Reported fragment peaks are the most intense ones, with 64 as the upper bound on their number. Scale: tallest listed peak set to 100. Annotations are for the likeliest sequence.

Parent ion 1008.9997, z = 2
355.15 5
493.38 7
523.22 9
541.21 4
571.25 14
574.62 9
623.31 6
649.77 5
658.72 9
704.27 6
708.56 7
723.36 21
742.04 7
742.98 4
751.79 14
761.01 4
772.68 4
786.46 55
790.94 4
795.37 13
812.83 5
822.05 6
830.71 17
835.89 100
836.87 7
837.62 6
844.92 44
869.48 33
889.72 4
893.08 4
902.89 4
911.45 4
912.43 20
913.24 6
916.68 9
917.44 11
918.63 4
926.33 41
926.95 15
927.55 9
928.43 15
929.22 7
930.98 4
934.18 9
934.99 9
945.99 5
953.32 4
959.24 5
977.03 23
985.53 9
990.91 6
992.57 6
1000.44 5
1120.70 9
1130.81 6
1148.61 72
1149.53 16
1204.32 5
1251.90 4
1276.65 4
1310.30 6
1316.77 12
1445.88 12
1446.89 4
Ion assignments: b8 at 1148.61; b13-H2O^2+ at 786.46; b14^2+ at 844.92; b15^2+ at 926.33; y8 at 869.48; b11^2+ at 723.36; b8 M+1 at 1149.53; b6 at 928.43; b3 at 571.25; b13^2+ at 795.37; b10 at 1316.77; b11 at 1445.88; b7 at 985.53; a8 at 1120.70; b4 at 708.56; b11 M+1 at 1446.89
Call: (+229.16)-IIDHGYGYPAEGSVYF
Estimated probability: 99%
Chemical formula: C93[13C]4H134N19[15N]O27 | Bond coverage: 10 of 15 | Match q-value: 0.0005 | Organism: Paratrimastix pyriformis | Measured neutral mass: 2015.985 Da | Peptide ends: one end was not made by the enzyme

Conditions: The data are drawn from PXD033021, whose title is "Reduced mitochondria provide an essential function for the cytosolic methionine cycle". Source organism: Paratrimastix pyriformis. Sample conditions: material: cells; tmt channels: differential centrifugation subcellular fractions (LOPIT). The sample was digested using trypsin. Fragmentation: CID; instrument: Orbitrap Fusion. Expect fragment mass errors of up to 0.5 m/z.